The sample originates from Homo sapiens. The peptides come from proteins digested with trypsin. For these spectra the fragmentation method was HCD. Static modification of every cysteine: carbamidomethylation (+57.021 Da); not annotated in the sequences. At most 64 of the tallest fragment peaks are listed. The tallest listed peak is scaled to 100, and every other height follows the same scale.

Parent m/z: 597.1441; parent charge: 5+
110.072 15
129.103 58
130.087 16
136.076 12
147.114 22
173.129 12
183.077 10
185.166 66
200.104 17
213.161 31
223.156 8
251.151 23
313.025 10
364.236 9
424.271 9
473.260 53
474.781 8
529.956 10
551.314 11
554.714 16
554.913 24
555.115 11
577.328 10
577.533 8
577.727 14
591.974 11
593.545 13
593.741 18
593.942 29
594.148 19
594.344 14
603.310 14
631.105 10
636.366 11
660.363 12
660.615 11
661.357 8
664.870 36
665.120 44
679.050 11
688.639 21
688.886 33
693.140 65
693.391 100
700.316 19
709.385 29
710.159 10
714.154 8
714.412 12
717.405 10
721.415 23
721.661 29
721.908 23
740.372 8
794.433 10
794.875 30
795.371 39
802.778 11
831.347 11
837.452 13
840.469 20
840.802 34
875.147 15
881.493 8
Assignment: VILHLKEDQTEYLEERRVKEVVKK
P(correct): 90%
Modifications: none; Formula: C133H225N37O40; Mass error: +4.4 ppm; Share of listed intensity explained: 33%; Bonds covered: 7 of 23; Neutral mass: 2980.684 Da; Order not fixed by the main ion series: L3-H4, K6-D8, Q9-E14, E15-K23
Interpreted peaks: 110.072 is H immonium, 129.103 is y1-H2O, 130.087 is y1-NH3, 136.076 is Y immonium, 147.114 is y1, 185.166 is a2, 213.161 is b2, 424.271 is y10^3, 474.781 is b8^2, 554.714 is y22^5, 554.913 is y22^5 isotope, 555.115 is y22^5 2nd isotope, 577.328 is y23^5, 577.533 is y23^5 isotope, 593.545 is prec-H2O^5, 593.741 is prec-NH3^5, 593.942 is prec-NH3^5 isotope, 802.778 is y19^3, 840.469 is y20^3, 840.802 is y20^3 isotope